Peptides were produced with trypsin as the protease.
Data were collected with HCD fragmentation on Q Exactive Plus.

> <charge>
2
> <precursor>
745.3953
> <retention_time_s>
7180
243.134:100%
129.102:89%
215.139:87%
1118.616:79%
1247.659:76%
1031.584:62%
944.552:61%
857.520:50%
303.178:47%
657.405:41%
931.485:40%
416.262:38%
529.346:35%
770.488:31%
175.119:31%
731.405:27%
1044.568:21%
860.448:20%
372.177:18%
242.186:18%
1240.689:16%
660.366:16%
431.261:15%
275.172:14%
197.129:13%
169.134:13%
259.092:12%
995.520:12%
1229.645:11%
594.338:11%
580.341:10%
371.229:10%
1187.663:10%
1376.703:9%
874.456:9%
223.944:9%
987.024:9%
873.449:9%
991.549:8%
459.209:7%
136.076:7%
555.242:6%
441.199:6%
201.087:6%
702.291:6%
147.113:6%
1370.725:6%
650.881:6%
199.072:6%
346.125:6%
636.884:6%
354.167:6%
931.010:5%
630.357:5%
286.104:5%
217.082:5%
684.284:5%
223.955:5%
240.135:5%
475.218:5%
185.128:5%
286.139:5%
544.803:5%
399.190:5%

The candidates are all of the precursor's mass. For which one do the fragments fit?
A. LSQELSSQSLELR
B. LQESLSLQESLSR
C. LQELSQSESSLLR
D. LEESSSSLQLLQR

D, namely LEESSSSLQLLQR. Match counts for b and y ions: 2 for A, 2 for B, 2 for C and 15 for D.

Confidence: 0.99
Fragment ions: 175.119 y1, 303.178 y2, 416.262 y3, 529.346 y4, 657.405 y5, 770.488 y6, 857.520 y7, 944.552 y8, 1031.584 y9, 1118.616 y10, 1247.659 y11, 1376.703 y12, 243.134 b2, 372.177 b3, 459.209 b4, 1229.645 y11-H2O, 354.167 b3-H2O, 441.199 b4-H2O, 702.291 b7-H2O, 215.139 a2, 199.072 int(ES-H2O), 217.082 int(ES), 259.092 int(EE), 346.125 int(EES)